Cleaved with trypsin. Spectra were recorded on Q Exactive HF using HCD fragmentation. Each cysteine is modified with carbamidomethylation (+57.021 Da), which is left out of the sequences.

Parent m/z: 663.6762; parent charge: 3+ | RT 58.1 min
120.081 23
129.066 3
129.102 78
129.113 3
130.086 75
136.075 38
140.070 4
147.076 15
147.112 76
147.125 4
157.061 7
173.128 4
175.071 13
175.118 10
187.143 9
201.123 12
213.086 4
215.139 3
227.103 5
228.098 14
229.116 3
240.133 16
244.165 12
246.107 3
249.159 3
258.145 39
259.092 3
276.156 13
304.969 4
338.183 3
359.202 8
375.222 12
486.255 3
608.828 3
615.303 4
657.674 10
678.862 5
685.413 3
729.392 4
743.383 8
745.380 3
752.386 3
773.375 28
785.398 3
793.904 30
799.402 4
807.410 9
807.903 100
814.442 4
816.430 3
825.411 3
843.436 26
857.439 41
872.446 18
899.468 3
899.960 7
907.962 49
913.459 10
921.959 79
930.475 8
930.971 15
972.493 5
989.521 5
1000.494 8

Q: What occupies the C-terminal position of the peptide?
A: That is lysine (K).

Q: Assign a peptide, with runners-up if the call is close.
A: SSALREEVQSLREEVEK
Posterior probability: 99%
Could also be: none found

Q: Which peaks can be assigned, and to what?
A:
m/z 129.102: y1-H2O
m/z 129.113: R immonium
m/z 130.086: y1-NH3
m/z 147.076: a2
m/z 147.112: y1
m/z 157.061: b2-H2O
m/z 173.128: internal SL-CO
m/z 175.071: b2
m/z 201.123: internal SL
m/z 228.098: b3-H2O
m/z 229.116: internal EV
m/z 246.107: b3
m/z 258.145: y2-H2O
m/z 259.092: internal EE
m/z 276.156: y2
m/z 375.222: y3
m/z 486.255: y4-H2O
m/z 608.828: y10 2+
m/z 657.674: p-H2O 3+
m/z 678.862: b12 2+
m/z 743.383: b13 2+
m/z 745.380: a7
m/z 773.375: b7
m/z 807.410: y13-NH3 2+
m/z 807.903: b14 2+
m/z 857.439: b15 2+
m/z 872.446: b8
m/z 899.468: y15-NH3 2+
m/z 921.959: b16 2+
m/z 972.493: y8-NH3
m/z 989.521: y8
m/z 1000.494: b9

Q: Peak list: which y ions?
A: y1, y2, y3, y8 and y10.